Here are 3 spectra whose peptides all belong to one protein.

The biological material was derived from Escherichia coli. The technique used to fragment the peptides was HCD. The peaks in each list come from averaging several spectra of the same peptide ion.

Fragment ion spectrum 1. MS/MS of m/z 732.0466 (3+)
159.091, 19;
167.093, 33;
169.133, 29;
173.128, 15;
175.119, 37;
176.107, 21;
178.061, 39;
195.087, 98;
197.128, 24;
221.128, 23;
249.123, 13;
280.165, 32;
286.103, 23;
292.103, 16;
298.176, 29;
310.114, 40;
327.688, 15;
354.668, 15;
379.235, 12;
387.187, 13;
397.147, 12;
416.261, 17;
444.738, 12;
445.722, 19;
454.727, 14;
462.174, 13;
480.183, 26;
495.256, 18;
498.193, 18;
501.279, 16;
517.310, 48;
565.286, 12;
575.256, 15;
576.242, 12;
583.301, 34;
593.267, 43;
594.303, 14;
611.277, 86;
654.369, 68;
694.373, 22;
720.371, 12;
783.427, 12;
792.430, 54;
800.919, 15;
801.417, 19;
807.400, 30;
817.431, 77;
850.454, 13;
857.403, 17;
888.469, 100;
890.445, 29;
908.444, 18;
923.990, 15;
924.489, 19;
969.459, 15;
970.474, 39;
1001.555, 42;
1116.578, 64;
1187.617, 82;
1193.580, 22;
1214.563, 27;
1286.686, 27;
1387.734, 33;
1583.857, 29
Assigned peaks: 175.119 y(1) +R, 416.261 y(4) +AAV, 517.310 y(5) +T, 654.369 y(6) +H, 327.688 y(6)^2, 817.431 y(7) +Y, 888.469 y(8) +A, 444.738 y(8)^2, 1001.555 y(9) +I, 501.279 y(9)^2, 1116.578 y(10) +D, 1187.617 y(11) +A, 1286.686 y(12) +V, 1387.734 y(13) +T, 694.373 y(13)^2, 1583.857 y(15) +PV, 792.430 y(15)^2, 195.087 b(2) +GH, 310.114 b(3) +D, 397.147 b(4) +S, 498.193 b(5) +T, 611.277 b(6) +L, 354.668 b(7)^2 +P, 807.400 b(8) +V, 908.444 b(9) +T, 454.727 b(9)^2, 1193.580 b(12) +VAD, 783.427 y(15)-18^2, 292.103 b(3)-18, 480.183 b(5)-18, 593.267 b(6)-18, 890.445 b(9)-18, 445.722 b(9)-18^2, 495.256 b(10)-18^2, 167.093 a(2), 169.133 internal PV-28, 197.128 internal PV, 280.165 internal PVT-18, 298.176 internal PVT, 387.187 internal TVAD, 583.301 internal PVTVAD
Peptide call: GHDSTLPVTVADIAYHTAAVR, probability 0.99

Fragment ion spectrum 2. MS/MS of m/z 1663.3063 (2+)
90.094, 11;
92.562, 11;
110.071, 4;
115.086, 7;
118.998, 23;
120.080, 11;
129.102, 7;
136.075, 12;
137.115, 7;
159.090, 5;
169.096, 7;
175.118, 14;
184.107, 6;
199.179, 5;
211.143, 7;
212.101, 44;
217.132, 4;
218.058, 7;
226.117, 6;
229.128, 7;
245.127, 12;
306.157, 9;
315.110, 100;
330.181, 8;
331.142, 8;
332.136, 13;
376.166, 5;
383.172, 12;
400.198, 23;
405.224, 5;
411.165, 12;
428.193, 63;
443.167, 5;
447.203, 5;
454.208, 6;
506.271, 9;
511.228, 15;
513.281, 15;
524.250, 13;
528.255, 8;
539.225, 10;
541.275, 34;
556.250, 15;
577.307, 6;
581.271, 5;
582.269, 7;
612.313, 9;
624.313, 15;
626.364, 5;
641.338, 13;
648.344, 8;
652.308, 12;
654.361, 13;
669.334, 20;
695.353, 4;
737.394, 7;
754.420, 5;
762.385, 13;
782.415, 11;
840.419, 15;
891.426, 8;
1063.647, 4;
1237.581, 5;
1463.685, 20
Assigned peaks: 175.118 y(1) +R, 306.157 y(2) +M, 405.224 y(3) +V, 506.271 y(4) +T, 577.307 y(5) +A, 648.344 y(6) +A, 762.385 y(7) +N, 891.426 y(8) +E, 1237.581 y(11) +QAF, 1463.685 y(13) +PE, 226.117 b(3) +GAP, 443.167 b(5) +NC, 556.250 b(6) +L, 669.334 b(7) +L, 782.415 b(8) +L, 539.225 b(6)-17, 652.308 b(7)-17, 528.255 a(6), 641.338 a(7), 754.420 a(8), 315.110 internal PNC, 330.181 internal CLL, 331.142 internal NCL, 376.166 internal PFM, 428.193 internal PNCL, 447.203 internal PFMA, 541.275 internal PNCLL, 654.361 internal PNCLLL, 120.080 Imm-F, 136.075 Imm-Y
Peptide call: GAPNCLLLADLPFMAYATPEQAFENAATVMR, probability 0.99

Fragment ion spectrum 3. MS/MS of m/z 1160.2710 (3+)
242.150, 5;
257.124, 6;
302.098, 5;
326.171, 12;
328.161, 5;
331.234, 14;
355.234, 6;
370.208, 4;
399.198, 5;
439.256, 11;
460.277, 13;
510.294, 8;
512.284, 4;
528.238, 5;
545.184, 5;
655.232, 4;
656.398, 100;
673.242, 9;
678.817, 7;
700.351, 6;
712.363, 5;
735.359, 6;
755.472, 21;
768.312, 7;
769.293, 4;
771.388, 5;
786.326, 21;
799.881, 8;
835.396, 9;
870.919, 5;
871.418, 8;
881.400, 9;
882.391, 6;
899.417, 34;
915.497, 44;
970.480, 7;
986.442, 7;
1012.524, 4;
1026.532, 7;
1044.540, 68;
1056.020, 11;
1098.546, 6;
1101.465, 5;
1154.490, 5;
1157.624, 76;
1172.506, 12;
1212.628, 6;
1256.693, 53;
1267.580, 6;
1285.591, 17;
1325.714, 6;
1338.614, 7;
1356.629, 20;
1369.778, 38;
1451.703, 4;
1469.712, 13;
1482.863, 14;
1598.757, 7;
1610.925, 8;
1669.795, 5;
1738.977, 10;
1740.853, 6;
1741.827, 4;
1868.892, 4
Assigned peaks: 331.234 y(3) +LAK, 460.277 y(4) +E, 656.398 y(6) +PV, 755.472 y(7) +V, 915.497 y(8) +C(cam), 1044.540 y(9) +E, 1157.624 y(10) +L, 1256.693 y(11) +V, 1369.778 y(12) +L, 1482.863 y(13) +L, 1610.925 y(14) +Q, 1738.977 y(16) +GA, 302.098 b(3) +GDE, 545.184 b(6) +AGD, 673.242 b(7) +Q, 786.326 b(8) +L, 899.417 b(9) +L, 986.442 b(10) +S, 1101.465 b(11) +D, 1172.506 b(12) +A, 1285.591 b(13) +L, 1356.629 b(14) +A, 1469.712 b(15) +L, 1598.757 b(16) +E, 1669.795 b(17) +A, 1868.892 b(20) +AGA, 1026.532 y(9)-18, 655.232 b(7)-18, 768.312 b(8)-18, 769.293 b(8)-17, 881.400 b(9)-18, 882.391 b(9)-17, 1154.490 b(12)-18, 1267.580 b(13)-18, 1338.614 b(14)-18, 1451.703 b(15)-18, 871.418 a(9), 242.150 internal QL, 257.124 internal GAQ, 326.171 internal PVE, 328.161 internal AGAQ, 355.234 internal QLL, 370.208 internal GAQL, 439.256 internal PVEL, 510.294 internal PVELA
Peptide call: GDEAGDQLLSDALALEAAGAQLLVLEC(cam)VPVELAK, probability 0.99

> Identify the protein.
3-methyl-2-oxobutanoate hydroxymethyltransferase (panB, P31057).

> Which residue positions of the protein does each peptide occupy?
GHDSTLPVTVADIAYHTAAVR (53-73), GAPNCLLLADLPFMAYATPEQAFENAATVMR (75-105), GDEAGDQLLSDALALEAAGAQLLVLECVPVELAK (156-189).

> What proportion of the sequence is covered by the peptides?
Residue count: 86 covered of 264 total (33%).